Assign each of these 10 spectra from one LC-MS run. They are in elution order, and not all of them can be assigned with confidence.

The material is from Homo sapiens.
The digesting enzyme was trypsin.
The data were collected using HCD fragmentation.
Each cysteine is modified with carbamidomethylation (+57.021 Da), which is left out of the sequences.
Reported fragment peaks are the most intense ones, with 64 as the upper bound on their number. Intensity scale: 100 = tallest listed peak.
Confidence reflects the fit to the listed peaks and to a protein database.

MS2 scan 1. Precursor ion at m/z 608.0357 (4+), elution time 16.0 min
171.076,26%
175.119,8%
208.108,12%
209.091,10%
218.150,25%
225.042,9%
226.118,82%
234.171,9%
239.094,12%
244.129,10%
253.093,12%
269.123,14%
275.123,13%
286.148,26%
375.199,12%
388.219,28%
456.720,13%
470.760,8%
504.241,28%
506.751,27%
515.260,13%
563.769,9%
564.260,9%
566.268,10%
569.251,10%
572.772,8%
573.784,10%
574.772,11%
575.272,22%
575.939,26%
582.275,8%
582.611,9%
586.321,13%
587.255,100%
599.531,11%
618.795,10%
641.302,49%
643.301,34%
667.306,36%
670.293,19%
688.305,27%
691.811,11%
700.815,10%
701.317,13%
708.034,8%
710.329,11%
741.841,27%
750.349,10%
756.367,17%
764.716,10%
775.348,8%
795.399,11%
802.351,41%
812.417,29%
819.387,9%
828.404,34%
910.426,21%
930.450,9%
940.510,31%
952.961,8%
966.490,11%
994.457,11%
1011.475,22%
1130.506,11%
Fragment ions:
- 244.13: y2-NH3
- 253.09: int DH
- 269.12: b2-NH3
- 275.12: int HH
- 286.15: b2
- 375.20: y3
- 456.72: b7-H2O++
- 504.24: y4
- 506.75: b8-NH3++
- 515.26: b8++
- 563.77: b9-H2O++
- 564.26: b9-NH3++
- 569.25: b4-H2O
- 572.77: b9++
- 574.77: y9++
- 587.26: b4
- 641.30: b10++
- 643.30: y10++
- 667.31: y5
- 670.29: b5-H2O
- 688.31: b5
- 691.81: y11-H2O++
- 700.82: y11++
- 701.32: b11-NH3++
- 741.84: y12-NH3++
- 750.35: y12++
- 795.40: y6
- 802.35: b6
- 910.43: y7
- 930.45: b7
- 994.46: y8-NH3
- 1011.48: y8
Sequence: ERWDTNKVDHHTDKYENNK
ID confidence: 99%
Competing matches: none
Modified residues: none
Neutral mass: 2428.114 Da

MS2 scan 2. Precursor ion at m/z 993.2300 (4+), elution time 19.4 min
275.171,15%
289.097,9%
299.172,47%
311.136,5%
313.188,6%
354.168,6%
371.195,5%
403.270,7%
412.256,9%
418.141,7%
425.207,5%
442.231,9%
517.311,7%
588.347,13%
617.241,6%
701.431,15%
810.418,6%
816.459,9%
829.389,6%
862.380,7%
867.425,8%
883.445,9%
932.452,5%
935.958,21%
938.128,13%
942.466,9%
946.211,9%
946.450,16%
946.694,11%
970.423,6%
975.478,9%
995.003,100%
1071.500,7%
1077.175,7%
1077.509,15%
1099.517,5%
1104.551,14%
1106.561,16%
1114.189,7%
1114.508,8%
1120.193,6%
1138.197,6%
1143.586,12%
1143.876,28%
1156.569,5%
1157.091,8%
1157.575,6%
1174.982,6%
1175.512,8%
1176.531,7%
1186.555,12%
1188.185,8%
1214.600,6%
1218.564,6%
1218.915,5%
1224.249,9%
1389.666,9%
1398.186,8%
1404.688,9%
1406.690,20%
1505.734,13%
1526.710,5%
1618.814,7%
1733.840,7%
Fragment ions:
- 275.17: y3
- 299.17: b3
- 313.19: int AQL
- 371.20: int QLE
- 403.27: y4
- 412.26: b4
- 418.14: int CQE
- 442.23: int AQLE
- 517.31: y5
- 588.35: y6
- 701.43: y7
- 816.46: y8
- 867.43: y16++
- 935.96: y17++
- 938.13: y25+++
- 1077.18: y28+++
- 1077.51: y28+++ M+1
- 1104.55: y10
- 1186.56: y31+++
- 1224.25: y32+++
- 1398.19: y25-NH3++
- 1404.69: y13
- 1406.69: y25++
- 1505.73: y14
- 1526.71: y27-NH3++
- 1618.81: y15
- 1733.84: y16
Sequence: VAQLEAQCQEPCKDTVQIHDITGKDCQDIANKGAK picked at isotope +1
ID confidence: 85%
Competing matches: none
Modified residues: only the fixed ones
Neutral mass: 3968.891 Da (M+1 peak)

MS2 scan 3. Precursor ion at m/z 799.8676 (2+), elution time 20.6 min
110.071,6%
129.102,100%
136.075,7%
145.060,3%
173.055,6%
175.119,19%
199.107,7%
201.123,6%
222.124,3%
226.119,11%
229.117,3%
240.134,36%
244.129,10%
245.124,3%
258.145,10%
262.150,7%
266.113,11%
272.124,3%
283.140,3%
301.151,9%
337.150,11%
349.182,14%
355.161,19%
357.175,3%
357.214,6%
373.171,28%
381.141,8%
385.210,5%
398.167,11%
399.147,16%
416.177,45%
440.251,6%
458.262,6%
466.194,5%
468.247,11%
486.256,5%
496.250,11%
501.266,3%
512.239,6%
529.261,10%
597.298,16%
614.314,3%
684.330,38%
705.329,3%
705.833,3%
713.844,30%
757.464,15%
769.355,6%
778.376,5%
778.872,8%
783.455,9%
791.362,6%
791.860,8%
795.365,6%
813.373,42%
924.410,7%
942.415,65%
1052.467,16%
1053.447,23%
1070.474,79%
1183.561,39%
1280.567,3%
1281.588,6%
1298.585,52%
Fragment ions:
- 145.06: a1
- 173.06: b1
- 175.12: y1
- 201.12: int DI-CO
- 229.12: int DI
- 244.13: int KD
- 245.12: y2-NH3
- 262.15: y2
- 283.14: b2-H2O
- 301.15: b2
- 349.18: y3
- 357.18: int DIQ
- 357.21: int KDI
- 398.17: b3-H2O
- 399.15: b3-NH3
- 416.18: b3
- 496.25: y4
- 501.27: a4
- 512.24: b4-NH3
- 529.26: b4
- 597.30: y5
- 684.33: y6
- 705.33: y12-NH3++
- 705.83: y12-NH3++ M+1
- 713.84: y12++
- 795.37: y7-H2O
- 813.37: y7
- 924.41: y8-H2O
- 942.42: y8
- 1052.47: y9-H2O
- 1053.45: y9-NH3
- 1070.47: y9
- 1183.56: y10
- 1280.57: y11-H2O
- 1298.59: y11
Sequence: (carb)-EKDIQEESTFSSR
ID confidence: 99%
Competing matches: none
Modified residues: carbamylation on the N-terminus
Neutral mass: 1597.721 Da

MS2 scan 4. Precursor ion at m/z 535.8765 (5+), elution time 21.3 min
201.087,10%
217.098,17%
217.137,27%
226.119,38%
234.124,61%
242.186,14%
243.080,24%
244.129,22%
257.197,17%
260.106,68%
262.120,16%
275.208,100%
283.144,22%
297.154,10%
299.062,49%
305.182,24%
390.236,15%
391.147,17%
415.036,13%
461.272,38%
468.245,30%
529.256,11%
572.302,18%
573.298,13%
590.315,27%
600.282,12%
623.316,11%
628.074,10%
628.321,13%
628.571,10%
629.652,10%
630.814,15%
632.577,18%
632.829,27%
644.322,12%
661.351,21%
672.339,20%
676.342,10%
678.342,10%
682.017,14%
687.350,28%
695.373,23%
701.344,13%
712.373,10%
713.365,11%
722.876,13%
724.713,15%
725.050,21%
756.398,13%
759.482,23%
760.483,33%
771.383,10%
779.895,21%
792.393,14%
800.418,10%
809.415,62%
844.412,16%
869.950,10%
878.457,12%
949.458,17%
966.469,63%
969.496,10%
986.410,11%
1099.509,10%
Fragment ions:
- 243.08: b2-NH3
- 257.20: y2-H2O
- 260.11: b2
- 275.21: y2
- 390.24: y3
- 391.15: b3
- 461.27: y4
- 572.30: y5-H2O
- 573.30: y10++
- 590.32: y5
- 629.65: b16+++
- 630.81: y11++
- 644.32: y17+++
- 661.35: y6
- 672.34: b17+++
- 682.02: y18+++
- 687.35: y12++
- 722.88: y13++
- 724.71: y19+++
- 725.05: y19+++ M+1
- 771.38: y14-NH3++
- 779.90: y14++
- 844.41: y15++
Sequence: MQMLKLDKENALDRAEQAEADKK
ID confidence: 50%
Competing matches: MQMLKLDKENAIDRAEQAEADKK (50%)
The sequence fits with Ile and with Leu.
Neutral mass: 2674.346 Da

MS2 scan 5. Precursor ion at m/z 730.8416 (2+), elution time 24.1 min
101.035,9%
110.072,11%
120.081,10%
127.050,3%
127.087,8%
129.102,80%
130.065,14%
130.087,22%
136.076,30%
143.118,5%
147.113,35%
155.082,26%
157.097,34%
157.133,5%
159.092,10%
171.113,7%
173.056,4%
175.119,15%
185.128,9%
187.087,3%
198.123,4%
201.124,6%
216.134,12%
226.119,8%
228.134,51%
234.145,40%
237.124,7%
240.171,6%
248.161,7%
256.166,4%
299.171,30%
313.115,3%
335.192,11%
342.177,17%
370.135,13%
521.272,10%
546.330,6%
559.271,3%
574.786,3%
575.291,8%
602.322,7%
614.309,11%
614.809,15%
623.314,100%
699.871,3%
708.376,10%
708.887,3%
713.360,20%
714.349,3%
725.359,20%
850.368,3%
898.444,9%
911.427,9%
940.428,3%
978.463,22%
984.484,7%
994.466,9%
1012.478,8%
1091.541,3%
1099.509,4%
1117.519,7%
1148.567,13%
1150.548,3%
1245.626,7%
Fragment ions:
- 101.04: b1
- 129.10: y1-H2O
- 130.09: y1-NH3
- 147.11: y1
- 159.09: Imm-W
- 216.13: y2-H2O
- 228.13: int GLG
- 234.15: y2
- 313.12: b3
- 335.19: y3
- 370.14: b4
- 521.27: y4
- 574.79: y10++
- 614.31: y11-H2O++
- 614.81: y11-NH3++
- 623.31: y11++
- 978.46: y8
- 1091.54: y9
- 1148.57: y10
- 1245.63: y11
Sequence: (carb)-GDPGLGERDWTSK
ID confidence: 99%
Competing matches: none
Modified residues: carbamylation on the N-terminus
Neutral mass: 1459.669 Da

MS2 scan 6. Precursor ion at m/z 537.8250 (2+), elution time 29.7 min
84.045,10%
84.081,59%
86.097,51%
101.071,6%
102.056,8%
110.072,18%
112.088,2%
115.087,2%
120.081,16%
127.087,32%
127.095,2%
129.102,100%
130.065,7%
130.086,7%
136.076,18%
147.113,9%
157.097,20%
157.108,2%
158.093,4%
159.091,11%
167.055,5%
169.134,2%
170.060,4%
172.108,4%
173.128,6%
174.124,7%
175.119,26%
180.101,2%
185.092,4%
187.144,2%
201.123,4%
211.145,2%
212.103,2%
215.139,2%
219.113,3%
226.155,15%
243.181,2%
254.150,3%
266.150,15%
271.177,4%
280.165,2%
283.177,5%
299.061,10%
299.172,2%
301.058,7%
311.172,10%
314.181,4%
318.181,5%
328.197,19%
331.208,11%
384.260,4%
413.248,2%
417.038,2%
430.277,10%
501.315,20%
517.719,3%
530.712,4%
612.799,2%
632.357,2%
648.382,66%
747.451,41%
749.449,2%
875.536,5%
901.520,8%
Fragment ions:
- 84.08: Imm-K-NH3
- 112.09: Imm-R-NH3
- 120.08: Imm-F
- 157.11: y1-H2O
- 158.09: y1-NH3
- 172.11: a2
- 175.12: y1
- 311.17: b3-NH3
- 314.18: y3-NH3
- 318.18: int VFA
- 328.20: b3
- 331.21: y3
- 413.25: y4-NH3
- 430.28: y4
- 501.32: y5
- 648.38: y6
- 747.45: y7
Sequence: (carb)-GVKVFAVGVR
ID confidence: 98%
Competing matches: none
Modified residues: carbamylation on the N-terminus
Neutral mass: 1073.635 Da

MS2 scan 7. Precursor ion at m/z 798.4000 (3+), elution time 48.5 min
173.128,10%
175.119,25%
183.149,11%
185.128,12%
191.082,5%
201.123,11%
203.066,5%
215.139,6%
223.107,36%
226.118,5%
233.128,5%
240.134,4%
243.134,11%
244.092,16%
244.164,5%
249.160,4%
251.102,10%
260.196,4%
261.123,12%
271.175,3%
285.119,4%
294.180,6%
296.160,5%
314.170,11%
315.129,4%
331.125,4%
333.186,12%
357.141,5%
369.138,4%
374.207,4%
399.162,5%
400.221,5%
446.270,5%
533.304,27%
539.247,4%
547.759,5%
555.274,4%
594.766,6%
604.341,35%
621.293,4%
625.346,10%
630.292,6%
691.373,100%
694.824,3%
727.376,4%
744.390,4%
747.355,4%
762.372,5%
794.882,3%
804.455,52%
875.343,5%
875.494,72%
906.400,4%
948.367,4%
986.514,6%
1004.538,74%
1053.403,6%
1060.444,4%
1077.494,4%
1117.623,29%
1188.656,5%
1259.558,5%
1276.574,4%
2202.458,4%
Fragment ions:
- 173.13: int LS-CO
- 175.12: y1
- 185.13: int AL
- 201.12: int LS
- 203.07: int SD
- 215.14: int LE-CO
- 243.13: int LE
- 244.09: int DQ
- 271.18: b2
- 296.16: int ALE-H2O
- 314.17: int ALE
- 315.13: int DQA
- 331.13: int SDQ
- 333.19: y3
- 400.22: b3
- 446.27: y4
- 533.30: y5
- 539.25: b9++
- 594.77: b10-NH3++
- 604.34: y6
- 691.37: y7
- 744.39: b6
- 804.46: y8
- 875.49: y9
- 986.51: y10-H2O
- 1004.54: y10
- 1077.49: b9
- 1117.62: y11
- 1188.66: y12
- 1259.56: b11-NH3
- 1276.57: b11
Sequence: (carb)-KVEKDTMSDQALEALSASLGTR
ID confidence: 90%
Competing matches: none
Modified residues: carbamylation on the N-terminus
Neutral mass: 2392.178 Da

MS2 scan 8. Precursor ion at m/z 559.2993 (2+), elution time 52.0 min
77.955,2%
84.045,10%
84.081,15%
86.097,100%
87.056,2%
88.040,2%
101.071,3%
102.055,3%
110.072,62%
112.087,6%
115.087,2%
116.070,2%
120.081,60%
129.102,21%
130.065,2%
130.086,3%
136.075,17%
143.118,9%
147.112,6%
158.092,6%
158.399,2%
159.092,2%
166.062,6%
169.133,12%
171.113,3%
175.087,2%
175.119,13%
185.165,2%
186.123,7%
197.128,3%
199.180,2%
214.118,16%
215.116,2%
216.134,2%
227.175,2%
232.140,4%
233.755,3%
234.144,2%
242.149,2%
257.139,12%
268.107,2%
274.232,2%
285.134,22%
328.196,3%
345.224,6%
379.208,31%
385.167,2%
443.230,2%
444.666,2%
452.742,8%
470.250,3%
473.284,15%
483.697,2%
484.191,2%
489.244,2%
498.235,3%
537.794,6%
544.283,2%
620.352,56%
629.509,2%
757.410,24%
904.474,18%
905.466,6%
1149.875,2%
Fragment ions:
- 84.05: Imm-Q-NH3
- 86.10: Imm-L/I
- 101.07: Imm-Q
- 110.07: Imm-H
- 112.09: Imm-R-NH3
- 120.08: Imm-F
- 143.12: int LG-CO
- 158.09: y1-NH3
- 171.11: int LG
- 175.12: y1
- 186.12: a2
- 214.12: b2
- 215.12: y2-NH3
- 232.14: y2
- 242.15: int QL
- 257.14: int FH-CO
- 285.13: int FH
- 328.20: y3-NH3
- 345.22: y3
- 379.21: y6++
- 452.74: y7++
- 473.28: y4
- 620.35: y5
- 757.41: y6
- 904.47: y7
Sequence: (carb)-GIFHFQLGR
ID confidence: 99%
Competing matches: none
Modified residues: carbamylation on the N-terminus
Neutral mass: 1116.584 Da

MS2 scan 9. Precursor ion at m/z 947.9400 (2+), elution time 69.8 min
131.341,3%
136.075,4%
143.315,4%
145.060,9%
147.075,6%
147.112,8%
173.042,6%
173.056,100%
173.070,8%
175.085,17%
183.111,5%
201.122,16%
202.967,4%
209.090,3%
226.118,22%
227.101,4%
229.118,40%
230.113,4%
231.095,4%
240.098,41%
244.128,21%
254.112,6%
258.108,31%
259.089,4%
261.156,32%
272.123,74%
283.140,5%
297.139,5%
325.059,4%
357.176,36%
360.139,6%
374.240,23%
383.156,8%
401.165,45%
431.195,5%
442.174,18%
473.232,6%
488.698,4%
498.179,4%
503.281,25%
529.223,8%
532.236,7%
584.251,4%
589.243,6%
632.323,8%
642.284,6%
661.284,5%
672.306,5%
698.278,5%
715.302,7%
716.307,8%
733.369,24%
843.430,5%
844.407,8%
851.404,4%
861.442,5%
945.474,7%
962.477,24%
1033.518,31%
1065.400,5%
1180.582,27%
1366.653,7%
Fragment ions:
- 145.06: a1
- 147.11: y1
- 173.06: b1
- 201.12: int VE-CO
- 229.12: int VE
- 230.11: int TQ
- 231.10: int TE
- 240.10: int EQ-H2O
- 244.13: a2
- 254.11: b2-H2O
- 258.11: int EQ
- 259.09: int EE
- 261.16: y2
- 272.12: b2
- 357.18: int VEQ
- 360.14: int TEE
- 374.24: y3
- 383.16: b3-H2O
- 401.17: b3
- 473.23: y8-NH3++
- 503.28: y4
- 529.22: b4
- 632.32: y5
- 698.28: b5-NH3
- 715.30: b5
- 733.37: y6
- 844.41: y7-NH3
- 962.48: y8
- 1033.52: y9
- 1180.58: y10
- 1366.65: y11
Sequence: (carb)-EVEQWFATQTEELNK
ID confidence: 90%
Competing matches: none
Modified residues: carbamylation on the N-terminus
Neutral mass: 1893.865 Da

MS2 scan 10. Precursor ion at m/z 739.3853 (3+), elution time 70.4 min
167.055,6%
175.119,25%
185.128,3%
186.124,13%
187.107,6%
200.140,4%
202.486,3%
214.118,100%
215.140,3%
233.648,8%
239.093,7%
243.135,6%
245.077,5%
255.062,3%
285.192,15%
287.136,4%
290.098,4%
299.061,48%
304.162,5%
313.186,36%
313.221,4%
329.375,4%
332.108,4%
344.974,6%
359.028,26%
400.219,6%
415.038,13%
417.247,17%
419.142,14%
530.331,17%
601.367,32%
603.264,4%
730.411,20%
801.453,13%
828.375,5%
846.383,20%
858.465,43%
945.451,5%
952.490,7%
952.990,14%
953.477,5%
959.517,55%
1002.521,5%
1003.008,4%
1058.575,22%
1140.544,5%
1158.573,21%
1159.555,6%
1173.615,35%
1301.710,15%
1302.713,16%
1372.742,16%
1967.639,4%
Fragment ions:
- 175.12: y1
- 185.13: int LA
- 186.12: a2
- 187.11: int VS
- 200.14: int AK
- 214.12: b2
- 215.14: int EL-CO
- 243.14: int EL
- 245.08: int DE
- 285.19: a3
- 287.14: y2-NH3
- 290.10: int SSD
- 304.16: y2
- 313.19: b3
- 332.11: int SDE
- 400.22: b4
- 417.25: y3
- 419.14: int SSDE
- 530.33: y4
- 601.37: y5
- 730.41: y6
- 801.45: y7
- 858.47: y8
- 952.49: y18++
- 952.99: y18++ M+1
- 959.52: y9
- 1058.58: y10
- 1140.54: b11-H2O
- 1158.57: b11
- 1173.62: y11
- 1301.71: y12
- 1302.71: y12 M+1
- 1372.74: y13
Sequence: (carb)-GLVSSDELAKDVTGAEALLER
ID confidence: 99%
Competing matches: none
Modified residues: carbamylation on the N-terminus
Neutral mass: 2215.134 Da